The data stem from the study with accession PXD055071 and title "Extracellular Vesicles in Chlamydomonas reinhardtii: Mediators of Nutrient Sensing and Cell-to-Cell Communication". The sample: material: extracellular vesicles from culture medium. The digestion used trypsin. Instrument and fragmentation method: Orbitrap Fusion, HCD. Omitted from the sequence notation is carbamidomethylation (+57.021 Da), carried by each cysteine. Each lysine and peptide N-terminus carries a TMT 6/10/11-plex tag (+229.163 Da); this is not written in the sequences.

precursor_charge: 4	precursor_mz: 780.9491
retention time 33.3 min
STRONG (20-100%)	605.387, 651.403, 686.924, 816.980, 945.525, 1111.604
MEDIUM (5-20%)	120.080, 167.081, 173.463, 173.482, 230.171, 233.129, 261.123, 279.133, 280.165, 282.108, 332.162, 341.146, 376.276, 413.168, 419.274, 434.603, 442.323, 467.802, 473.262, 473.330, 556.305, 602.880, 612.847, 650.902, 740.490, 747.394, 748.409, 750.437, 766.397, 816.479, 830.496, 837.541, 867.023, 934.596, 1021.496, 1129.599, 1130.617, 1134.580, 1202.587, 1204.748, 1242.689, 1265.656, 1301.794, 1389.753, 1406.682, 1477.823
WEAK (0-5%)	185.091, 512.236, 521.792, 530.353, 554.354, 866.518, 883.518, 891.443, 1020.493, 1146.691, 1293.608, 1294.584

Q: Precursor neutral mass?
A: In daltons, 3119.767, from (m/z − 1.00728) × 4.

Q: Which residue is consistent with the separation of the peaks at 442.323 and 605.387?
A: Between the peaks lies a gap of 163.064, matching tyrosine (Y), for which the residue mass is 163.063.

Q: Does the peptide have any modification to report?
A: No, there is none to report.

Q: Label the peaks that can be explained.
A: 376.276: y1 | 750.437: y4 | 554.354: y5(2+) | 1204.748: y6 | 602.880: y6(2+) | 1301.794: y7 | 651.403: y7(2+) | 434.603: y7(3+) | 686.924: y8(2+) | 816.980: y10(2+) | 866.518: y11(2+) | 442.323: b2 | 605.387: b3 | 830.496: b5 | 945.525: b6 | 1129.599: b8 | 1242.689: b9 | 1389.753: b10 | 1111.604: b8-H2O | 167.081: int. PS-H2O | 185.091: int. PS | 233.129: int. YP-CO | 261.123: int. YP | 332.162: int. PYA | 341.146: int. PQD | 120.080: Imm-F | 230.171: tag ion | 867.023: y11(2+) M+1

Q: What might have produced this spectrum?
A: VLYPQDPSIFVPYAPPKPYNK [very strong, 99%]
Looks chimeric with: GCTTLEELCIPPPGLPK (3+), giving 473.330: y2 | 740.490: y5 | 837.541: y6 | 891.443: b6 | 934.596: y7 | 1020.493: b7 | 1293.608: b9 | 1406.682: b10